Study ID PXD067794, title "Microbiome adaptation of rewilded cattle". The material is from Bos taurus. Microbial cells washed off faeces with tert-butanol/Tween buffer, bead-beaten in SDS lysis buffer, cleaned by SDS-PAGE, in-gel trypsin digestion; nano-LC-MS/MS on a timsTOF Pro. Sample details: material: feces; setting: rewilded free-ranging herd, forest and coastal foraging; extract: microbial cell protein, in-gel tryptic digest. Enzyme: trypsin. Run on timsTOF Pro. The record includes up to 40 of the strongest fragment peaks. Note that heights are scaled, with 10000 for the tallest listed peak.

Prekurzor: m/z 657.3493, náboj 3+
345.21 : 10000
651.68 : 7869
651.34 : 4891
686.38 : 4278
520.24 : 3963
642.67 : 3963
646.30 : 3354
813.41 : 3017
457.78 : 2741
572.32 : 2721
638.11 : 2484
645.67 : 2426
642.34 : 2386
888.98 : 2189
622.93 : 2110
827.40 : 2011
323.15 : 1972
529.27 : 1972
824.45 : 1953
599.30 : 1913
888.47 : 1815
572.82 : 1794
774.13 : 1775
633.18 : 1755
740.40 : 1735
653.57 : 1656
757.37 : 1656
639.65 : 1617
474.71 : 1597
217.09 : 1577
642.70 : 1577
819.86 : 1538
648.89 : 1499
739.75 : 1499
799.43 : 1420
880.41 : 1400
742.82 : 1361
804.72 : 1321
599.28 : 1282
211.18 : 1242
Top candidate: [Carbamidomethyl]-HQLYIDETVKNNIPTK (25%); else H[Carbamidomethyl]QLYIDETVKNNIPTK (15%); else something unlisted (60%)
Positional isomers that this scan does not fully resolve.
Ion assignments, taking the likeliest candidate: 323.15 = b2, 345.21 = y3, 520.24 = b8-H2O^2, 572.32 = y10^2, 599.30 = b4, 651.34 = precursor-H2O^3, 651.68 = precursor-NH3^3, 686.38 = y6, 813.41 = b13^2, 824.45 = y14^2, 827.40 = b6, 888.47 = y15^2, 888.98 = y15^2 iso1